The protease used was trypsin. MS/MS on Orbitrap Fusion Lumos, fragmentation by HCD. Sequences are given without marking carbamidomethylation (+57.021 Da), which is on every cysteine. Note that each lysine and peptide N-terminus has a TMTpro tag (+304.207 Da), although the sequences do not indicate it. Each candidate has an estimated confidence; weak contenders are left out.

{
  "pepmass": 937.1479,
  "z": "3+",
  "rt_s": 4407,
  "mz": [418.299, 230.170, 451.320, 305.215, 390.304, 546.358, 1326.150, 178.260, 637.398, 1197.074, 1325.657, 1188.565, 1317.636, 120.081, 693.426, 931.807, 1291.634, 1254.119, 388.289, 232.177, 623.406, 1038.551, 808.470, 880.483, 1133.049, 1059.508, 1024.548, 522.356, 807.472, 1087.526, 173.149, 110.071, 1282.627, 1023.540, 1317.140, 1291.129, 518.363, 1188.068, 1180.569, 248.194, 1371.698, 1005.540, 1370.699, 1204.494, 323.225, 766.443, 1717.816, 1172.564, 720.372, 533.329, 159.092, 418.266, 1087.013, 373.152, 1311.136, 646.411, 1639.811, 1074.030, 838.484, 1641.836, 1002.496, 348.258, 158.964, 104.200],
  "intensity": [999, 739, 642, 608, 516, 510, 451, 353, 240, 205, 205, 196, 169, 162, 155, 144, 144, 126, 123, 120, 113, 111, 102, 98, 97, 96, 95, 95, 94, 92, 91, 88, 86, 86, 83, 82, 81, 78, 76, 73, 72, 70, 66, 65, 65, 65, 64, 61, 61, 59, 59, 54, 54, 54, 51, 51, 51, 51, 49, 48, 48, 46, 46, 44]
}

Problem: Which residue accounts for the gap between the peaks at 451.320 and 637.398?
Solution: Gap of 186.078 observed, consistent with residue mass 186.079 for tryptophan (W).

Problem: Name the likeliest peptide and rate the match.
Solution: IQFNESFAEMNRGTNEWK, 99%

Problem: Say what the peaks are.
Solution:
  418.299 b1
  451.320 y1
  305.215 intact tag
  390.304 a1
  546.358 b2
  637.398 y2
  1188.565 y17-17^2+i
  120.081 F immonium
  693.426 b3
  1038.551 y6
  880.483 y4
  1024.548 b6+i
  807.472 b4
  1023.540 b6
  518.363 a2
  1188.068 y17-17^2
  1371.698 b9+i
  1005.540 b6-18
  1370.699 b9
  766.443 y3
  720.372 y9^2
  159.092 W immonium
  1087.013 b16^2
  1639.811 y11

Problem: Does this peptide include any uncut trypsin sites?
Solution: The number of missed sites is 1: after R12.